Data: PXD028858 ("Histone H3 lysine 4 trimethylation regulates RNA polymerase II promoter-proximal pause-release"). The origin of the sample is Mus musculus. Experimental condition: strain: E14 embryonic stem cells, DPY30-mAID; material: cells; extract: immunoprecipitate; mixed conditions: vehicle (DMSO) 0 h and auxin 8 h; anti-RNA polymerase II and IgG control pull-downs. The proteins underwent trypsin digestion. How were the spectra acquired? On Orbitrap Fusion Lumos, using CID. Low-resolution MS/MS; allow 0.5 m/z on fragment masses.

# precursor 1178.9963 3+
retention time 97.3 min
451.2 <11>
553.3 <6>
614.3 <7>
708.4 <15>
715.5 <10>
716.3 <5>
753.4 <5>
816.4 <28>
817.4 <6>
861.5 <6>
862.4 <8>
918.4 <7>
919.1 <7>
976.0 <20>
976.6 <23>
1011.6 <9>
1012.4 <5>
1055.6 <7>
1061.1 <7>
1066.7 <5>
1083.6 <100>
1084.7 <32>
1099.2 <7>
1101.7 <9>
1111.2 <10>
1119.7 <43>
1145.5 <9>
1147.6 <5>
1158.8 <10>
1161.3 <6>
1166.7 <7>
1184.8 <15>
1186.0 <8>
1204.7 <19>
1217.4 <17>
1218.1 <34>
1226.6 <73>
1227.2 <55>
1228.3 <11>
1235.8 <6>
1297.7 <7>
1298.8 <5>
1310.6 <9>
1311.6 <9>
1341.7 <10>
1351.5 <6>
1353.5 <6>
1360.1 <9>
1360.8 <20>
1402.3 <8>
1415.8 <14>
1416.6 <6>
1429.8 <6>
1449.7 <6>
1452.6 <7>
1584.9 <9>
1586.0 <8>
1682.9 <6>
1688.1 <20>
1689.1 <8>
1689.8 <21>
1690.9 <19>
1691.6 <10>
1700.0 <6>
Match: [TMTpro]-TFTVTEK[TMTpro]PE[Dehydrated]VIDASELTPAVTTYK[TMTpro]
Estimated confidence: fair
Lower-ranked matches: [TMTpro]-TFTVTEK[TMTpro]PEVID[Dehydrated]ASELTPAVTTYK[TMTpro] - speculative
Protein match: Immunoglobulin G-binding protein G (spg, P06654) | Position in protein: 277-300 | Species: Streptococcus sp. | Neutral mass: 3533.967 Da
Ions assigned under the best match:
451.2 <11> = y1
553.3 <6> = b2
614.3 <7> = y2
708.4 <15> = b7++
715.5 <10> = y3
716.3 <5> = ?
753.4 <5> = b4
816.4 <28> = y4
817.4 <6> = y4 isotope
861.5 <6> = ?
862.4 <8> = b10++
918.4 <7> = b11++
919.1 <7> = ?
976.0 <20> = b12++
976.6 <23> = ?
1011.6 <9> = b13++
1012.4 <5> = ?
1055.6 <7> = ?
1061.1 <7> = y17++
1066.7 <5> = y7-NH3
1083.6 <100> = y7
1084.7 <32> = y7 isotope
1099.2 <7> = ?
1101.7 <9> = ?
1111.2 <10> = ?
1119.7 <43> = b15++
1145.5 <9> = ?
1147.6 <5> = ?
1158.8 <10> = ?
1161.3 <6> = ?
1166.7 <7> = y8-H2O
1184.8 <15> = y8
1186.0 <8> = y8 isotope
1204.7 <19> = ?
1217.4 <17> = ?
1218.1 <34> = b17-H2O++ or b17-NH3++
1226.6 <73> = b17++
1227.2 <55> = ?
1228.3 <11> = ?
1235.8 <6> = ?
1297.7 <7> = y9
1298.8 <5> = y9 isotope
1310.6 <9> = b19++
1311.6 <9> = ?
1341.7 <10> = y19++
1351.5 <6> = ?
1353.5 <6> = ?
1360.1 <9> = b20++
1360.8 <20> = ?
1402.3 <8> = ?
1415.8 <14> = b7
1416.6 <6> = ?
1429.8 <6> = ?
1449.7 <6> = ?
1452.6 <7> = ?
1584.9 <9> = y12
1586.0 <8> = y12 isotope
1682.9 <6> = y13-NH3
1688.1 <20> = ?
1689.1 <8> = ?
1689.8 <21> = ?
1690.9 <19> = ?
1691.6 <10> = ?
1700.0 <6> = ?